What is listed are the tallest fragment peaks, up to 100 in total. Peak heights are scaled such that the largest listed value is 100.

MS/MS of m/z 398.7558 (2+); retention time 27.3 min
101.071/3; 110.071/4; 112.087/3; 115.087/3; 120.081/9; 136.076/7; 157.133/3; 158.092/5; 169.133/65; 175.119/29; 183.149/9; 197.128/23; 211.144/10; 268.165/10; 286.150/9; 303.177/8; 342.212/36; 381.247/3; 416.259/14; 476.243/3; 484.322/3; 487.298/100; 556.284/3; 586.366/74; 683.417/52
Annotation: y1 = 175.119, y2 = 303.177, y3 = 416.259, y4 = 487.298, y5 = 586.366, y6 = 683.417, y6++ = 342.212, b2 = 211.144, b4 = 381.247, y1-NH3 = 158.092, y2-NH3 = 286.150, a2 = 183.149, internal PV-CO = 169.133, internal PV = 197.128, internal PVA = 268.165, imm. Q = 101.071, imm. R-NH3 = 112.087
Peptide: IPVALQR
Reliability: high, 99%
Chemical formula: C36H65N11O9; Calculated monoisotopic mass: 795.4967 Da; Explained intensity: 93%; Bonds covered: 6 of 6; Protein match: Probable ATP-dependent RNA helicase DDX28 (DDX28, Q9NUL7); Protein's organism: Homo sapiens; Order taken from the database: none

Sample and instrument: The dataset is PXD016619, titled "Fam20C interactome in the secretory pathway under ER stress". Taxon: Homo sapiens. The sample: strain: HepG2; material: cells; genotype: FLAG-tagged Fam20C overexpression; extract: anti-FLAG immunoprecipitation, in-gel digest. The protease used was trypsin. Instrument and fragmentation method: Q Exactive, HCD.